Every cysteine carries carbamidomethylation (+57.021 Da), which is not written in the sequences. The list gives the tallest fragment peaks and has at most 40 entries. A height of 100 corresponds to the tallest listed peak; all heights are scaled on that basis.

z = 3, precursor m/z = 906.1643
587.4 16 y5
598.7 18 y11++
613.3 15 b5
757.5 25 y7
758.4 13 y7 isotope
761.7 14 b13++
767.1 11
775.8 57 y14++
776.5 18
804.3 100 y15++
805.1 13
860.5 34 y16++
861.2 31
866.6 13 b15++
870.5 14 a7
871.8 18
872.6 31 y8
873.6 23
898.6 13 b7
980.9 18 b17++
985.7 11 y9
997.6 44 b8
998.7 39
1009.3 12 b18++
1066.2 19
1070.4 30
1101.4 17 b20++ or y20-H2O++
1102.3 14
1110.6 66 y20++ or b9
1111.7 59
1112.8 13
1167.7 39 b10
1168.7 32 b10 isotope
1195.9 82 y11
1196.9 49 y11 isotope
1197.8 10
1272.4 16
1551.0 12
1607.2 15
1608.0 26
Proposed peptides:
* RQNVDWVVIGPEQPLIDGLADILR - very high, 99%
Modifications: none
Chemical formula: C122H198N34O36
Error: +0.1 ppm
From protein: Phosphoribosylamine--glycine ligase (purD, A0A0H3K7Y5)
Location: 61-84
Organism: Staphylococcus aureus
Measured neutral mass: 2715.471 Da
Order not shown by the fragments: R1-D5, W6-V7, P11-Q13, P14-L15, A20-R24

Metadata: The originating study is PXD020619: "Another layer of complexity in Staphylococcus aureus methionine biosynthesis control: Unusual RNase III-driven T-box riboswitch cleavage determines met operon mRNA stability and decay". The biological material was derived from Staphylococcus aureus subsp. aureus str. Newman. Sample conditions: strain: Newman; material: cells; medium: chemically defined medium without methionine; treatment: methionine addition after methionine deprivation; dose: 10 mM methionine. Protease used: trypsin. Fragment m/z values are accurate only to about 0.5.